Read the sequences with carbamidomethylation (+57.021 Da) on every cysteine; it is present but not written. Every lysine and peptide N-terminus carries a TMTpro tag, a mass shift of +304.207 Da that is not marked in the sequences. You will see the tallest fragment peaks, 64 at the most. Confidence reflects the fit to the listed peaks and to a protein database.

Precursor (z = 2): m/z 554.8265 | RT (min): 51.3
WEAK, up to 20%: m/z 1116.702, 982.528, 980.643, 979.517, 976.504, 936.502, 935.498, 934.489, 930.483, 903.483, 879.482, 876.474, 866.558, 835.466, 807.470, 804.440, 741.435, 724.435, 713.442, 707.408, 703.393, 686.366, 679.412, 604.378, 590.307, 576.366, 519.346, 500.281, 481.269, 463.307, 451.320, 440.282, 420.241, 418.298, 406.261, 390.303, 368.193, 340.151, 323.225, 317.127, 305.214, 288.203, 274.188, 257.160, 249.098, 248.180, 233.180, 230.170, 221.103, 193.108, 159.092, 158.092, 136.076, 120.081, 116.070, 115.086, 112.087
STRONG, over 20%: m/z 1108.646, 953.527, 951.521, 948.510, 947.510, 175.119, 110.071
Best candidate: TLGMQVR, 0.90
Mods: only the fixed ones
Chemical formula: C41[13C]7H86N12[15N]2O13S
Explained intensity: 29%
Cleavages seen: 6 of 6
Taxon: Rattus norvegicus
Stretches of unproven order: none
Assigned peaks:
R-NH3 immonium: 112.087
y1-NH3: 158.092
y1: 175.119
y2-NH3: 257.160
y2: 274.188
intact tag: 305.214
b1: 406.261
b2: 519.346
b3: 576.366
y5: 590.307
a4: 679.412
y6-NH3: 686.366
y6: 703.393
b4: 707.408
a5: 807.470
b5: 835.466
parent: 1108.646

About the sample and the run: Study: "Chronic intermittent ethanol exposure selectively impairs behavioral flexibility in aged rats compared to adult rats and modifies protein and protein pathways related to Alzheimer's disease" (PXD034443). The sample was sourced from Rattus norvegicus. Sample details: material: hippocampus; time: young adult (8 weeks old at start); tmt mix: ethanol gavage and water gavage rats; fraction: 8. Proteolytic enzyme: trypsin. The mass spectrometer was Q Exactive HF.